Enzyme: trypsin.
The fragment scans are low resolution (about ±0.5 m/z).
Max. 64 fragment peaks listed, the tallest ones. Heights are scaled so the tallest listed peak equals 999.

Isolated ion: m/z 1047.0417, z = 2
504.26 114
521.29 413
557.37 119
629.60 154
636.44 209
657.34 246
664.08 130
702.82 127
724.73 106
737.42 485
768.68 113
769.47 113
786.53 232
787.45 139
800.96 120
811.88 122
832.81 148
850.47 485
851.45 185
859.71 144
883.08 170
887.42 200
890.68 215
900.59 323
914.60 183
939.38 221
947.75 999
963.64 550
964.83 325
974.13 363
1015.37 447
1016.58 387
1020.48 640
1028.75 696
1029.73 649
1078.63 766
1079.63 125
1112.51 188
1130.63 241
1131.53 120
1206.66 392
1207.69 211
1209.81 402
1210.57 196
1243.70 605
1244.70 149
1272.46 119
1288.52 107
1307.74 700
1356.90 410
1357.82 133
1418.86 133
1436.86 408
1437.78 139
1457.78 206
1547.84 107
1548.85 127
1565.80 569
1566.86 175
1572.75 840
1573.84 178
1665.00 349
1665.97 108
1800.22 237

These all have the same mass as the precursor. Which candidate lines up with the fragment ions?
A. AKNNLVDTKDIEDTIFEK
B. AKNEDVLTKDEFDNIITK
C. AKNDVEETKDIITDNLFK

C fits best. The b and y ions that match come to 4 for A, 9 for B and 26 for C.

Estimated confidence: 99%
Peaks accounted for: y16^2+ 947.75, b14 1572.75, y9 1078.63, y11 1307.74, b11 1243.70, y13 1565.80, y8 963.64, y6 737.42, y7 850.47, y4 521.29, y12 1436.86, y10 1206.66, b17^2+ 974.13, y14 1665.00, y8 isotope 964.83, b16^2+ 900.59, b6 657.34, b10 1130.63, b7 786.53, y15^2+ 890.68, y10 isotope 1207.69, y5 636.44, b13 1457.78, b8 887.42, b10-H2O 1112.51, y7 isotope 851.45, b14 isotope 1573.84, y13 isotope 1566.86, b11 isotope 1244.70, b7 isotope 787.45, y12 isotope 1437.78, y12-H2O 1418.86, y13-NH3 1548.85, y9 isotope 1079.63, b10 isotope 1131.53, y4-NH3 504.26, y14 isotope 1665.97, y13-H2O 1547.84